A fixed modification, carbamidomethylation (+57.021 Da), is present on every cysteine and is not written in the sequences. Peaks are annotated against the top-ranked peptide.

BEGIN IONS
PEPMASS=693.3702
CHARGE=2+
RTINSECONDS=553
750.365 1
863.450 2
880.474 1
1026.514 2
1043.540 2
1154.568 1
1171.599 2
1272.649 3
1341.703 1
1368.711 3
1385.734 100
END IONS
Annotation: 750.365 (y7-NH3), 863.450 (y8-NH3), 880.474 (y8), 1026.514 (y9-NH3), 1043.540 (y9), 1154.568 (y10-NH3), 1171.599 (y10), 1272.649 (y11), 1385.734 (precursor)
First choice: LTQYID[-18.0106]GQGRPR (very low, 35%)

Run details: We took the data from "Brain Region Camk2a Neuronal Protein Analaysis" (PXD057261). Species sampled: Mus musculus. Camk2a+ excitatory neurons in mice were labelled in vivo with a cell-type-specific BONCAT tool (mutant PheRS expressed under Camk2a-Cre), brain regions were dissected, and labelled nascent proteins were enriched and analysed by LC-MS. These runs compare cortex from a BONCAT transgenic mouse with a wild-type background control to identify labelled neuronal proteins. The sample: extract: BONCAT-labelled protein enrichment (DBCO beads). Protein cleavage by trypsin. The experiment used timsTOF Pro as its mass spectrometer.